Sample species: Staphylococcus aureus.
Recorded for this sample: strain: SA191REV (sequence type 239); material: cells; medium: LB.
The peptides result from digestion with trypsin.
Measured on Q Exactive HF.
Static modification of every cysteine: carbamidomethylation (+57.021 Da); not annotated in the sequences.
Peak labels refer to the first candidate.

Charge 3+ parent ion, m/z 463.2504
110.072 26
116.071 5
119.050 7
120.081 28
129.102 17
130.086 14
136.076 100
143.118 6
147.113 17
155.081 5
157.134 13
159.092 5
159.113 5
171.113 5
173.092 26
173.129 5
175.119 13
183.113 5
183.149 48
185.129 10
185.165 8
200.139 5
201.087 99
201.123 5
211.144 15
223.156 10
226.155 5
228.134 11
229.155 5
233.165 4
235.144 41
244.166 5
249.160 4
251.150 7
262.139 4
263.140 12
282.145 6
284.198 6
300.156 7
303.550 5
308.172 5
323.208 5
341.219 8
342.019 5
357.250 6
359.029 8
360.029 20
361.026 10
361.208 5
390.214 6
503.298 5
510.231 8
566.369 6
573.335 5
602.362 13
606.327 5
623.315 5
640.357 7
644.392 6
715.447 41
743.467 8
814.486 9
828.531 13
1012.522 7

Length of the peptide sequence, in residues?
The peptide is 12 residues long.

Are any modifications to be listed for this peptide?
No.

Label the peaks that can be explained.
147.113: y1
390.214: y3
503.298: y4
640.357: y5
1012.522: y9
263.140: b2
129.102: y1-H2O
130.086: y1-NH3
235.144: a2
308.172: int(AVH)
110.072: imm H
136.076: imm Y
159.092: imm W

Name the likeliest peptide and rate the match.
YVISDAVHIGWK - confident, 99%

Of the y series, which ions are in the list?
y1, y3, y4, y5 and y9.